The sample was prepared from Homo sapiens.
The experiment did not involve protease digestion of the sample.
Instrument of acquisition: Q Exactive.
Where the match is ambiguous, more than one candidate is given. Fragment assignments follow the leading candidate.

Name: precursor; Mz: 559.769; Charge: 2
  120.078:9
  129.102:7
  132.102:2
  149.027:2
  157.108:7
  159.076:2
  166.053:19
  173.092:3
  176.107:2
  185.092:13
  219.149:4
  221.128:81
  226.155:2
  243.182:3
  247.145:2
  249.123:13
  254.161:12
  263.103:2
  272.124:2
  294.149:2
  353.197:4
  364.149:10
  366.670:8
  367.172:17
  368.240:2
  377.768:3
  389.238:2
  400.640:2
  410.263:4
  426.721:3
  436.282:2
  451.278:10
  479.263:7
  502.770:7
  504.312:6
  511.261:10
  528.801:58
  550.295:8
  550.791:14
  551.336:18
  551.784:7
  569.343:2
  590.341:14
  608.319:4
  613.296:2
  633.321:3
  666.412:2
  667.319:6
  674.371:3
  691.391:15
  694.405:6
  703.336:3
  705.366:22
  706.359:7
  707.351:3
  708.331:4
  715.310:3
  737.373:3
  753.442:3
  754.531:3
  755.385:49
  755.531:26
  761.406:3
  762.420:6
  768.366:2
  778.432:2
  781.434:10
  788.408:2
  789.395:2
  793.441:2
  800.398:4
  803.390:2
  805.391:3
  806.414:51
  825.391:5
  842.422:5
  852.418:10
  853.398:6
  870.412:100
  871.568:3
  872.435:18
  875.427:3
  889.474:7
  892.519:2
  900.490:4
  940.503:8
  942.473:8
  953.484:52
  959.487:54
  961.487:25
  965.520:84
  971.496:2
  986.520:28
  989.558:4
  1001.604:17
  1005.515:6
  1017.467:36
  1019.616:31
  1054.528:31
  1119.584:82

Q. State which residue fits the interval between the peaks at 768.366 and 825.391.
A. The two peaks differ by 57.025; this matches glycine (G), residue mass 57.021.

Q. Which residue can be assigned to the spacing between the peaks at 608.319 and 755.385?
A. The gap is 147.066, which matches phenylalanine (F), residue mass 147.068.

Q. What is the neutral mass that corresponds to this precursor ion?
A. 1117.523 Da; that is (m/z − 1.00728) times 2.

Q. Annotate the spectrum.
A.
166.053	y1
294.149	y2
608.319	y5
755.385	y6
870.412	y7
249.123	b2
364.149	b3
667.319	b5
768.366	b6
825.391	b7
953.484	b8
691.391	y6-CH4SO
737.373	y6-H2O
806.414	y7-CH4SO
221.128	a2
120.078	Imm-F

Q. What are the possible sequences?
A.
* TFDFRTGKM(+15.99) | 99%

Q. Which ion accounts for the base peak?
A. m/z 870.412 is labelled y7, which refers to the last 7 residues (DFRTGKM), charge 1+.

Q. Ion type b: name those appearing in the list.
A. b2, b3, b5, b6, b7 and b8.